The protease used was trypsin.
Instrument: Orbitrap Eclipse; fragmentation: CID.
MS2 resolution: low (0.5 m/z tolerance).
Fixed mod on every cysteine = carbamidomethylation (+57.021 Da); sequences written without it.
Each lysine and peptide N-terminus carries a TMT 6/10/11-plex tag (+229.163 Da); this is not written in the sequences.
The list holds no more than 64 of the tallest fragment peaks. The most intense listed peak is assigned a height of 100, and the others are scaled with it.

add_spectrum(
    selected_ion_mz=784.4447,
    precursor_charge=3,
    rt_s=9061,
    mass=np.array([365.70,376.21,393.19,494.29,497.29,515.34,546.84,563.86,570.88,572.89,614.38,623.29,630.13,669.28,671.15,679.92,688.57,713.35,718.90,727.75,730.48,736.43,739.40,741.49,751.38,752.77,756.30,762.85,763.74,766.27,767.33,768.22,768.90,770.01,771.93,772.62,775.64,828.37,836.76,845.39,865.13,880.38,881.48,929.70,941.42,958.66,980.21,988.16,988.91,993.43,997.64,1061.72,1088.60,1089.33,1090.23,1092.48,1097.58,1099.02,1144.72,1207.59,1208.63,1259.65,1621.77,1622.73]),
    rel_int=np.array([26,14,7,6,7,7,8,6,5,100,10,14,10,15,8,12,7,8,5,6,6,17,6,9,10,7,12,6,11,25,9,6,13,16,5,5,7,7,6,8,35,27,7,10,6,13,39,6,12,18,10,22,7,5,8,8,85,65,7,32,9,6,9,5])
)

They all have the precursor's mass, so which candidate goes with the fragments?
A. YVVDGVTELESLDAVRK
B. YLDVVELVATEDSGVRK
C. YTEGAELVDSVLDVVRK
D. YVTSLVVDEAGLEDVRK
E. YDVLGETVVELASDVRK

Choice C (YTEGAELVDSVLDVVRK).

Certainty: confident, 99%
Explained peaks:
m/z 365.70: y4^2+
m/z 376.21: y1
m/z 393.19: b1
m/z 494.29: b2
m/z 515.34: y2-NH3
m/z 546.84: b8^2+
m/z 563.86: y8-H2O^2+
m/z 572.89: y8^2+
m/z 614.38: y3-NH3
m/z 623.29: b3
m/z 630.13: y9^2+
m/z 679.92: y10^2+
m/z 730.48: y4
m/z 736.43: y11^2+
m/z 751.38: b5
m/z 845.39: y5
m/z 865.13: y14^2+
m/z 880.38: b6
m/z 881.48: b6 M+1
m/z 929.70: y15^2+
m/z 958.66: y6
m/z 980.21: y16^2+
m/z 988.91: b16^2+
m/z 993.43: b7
m/z 1092.48: b8
m/z 1144.72: y8
m/z 1207.59: b9
m/z 1208.63: b9 M+1
m/z 1259.65: y9
m/z 1621.77: b13
m/z 1622.73: b13 M+1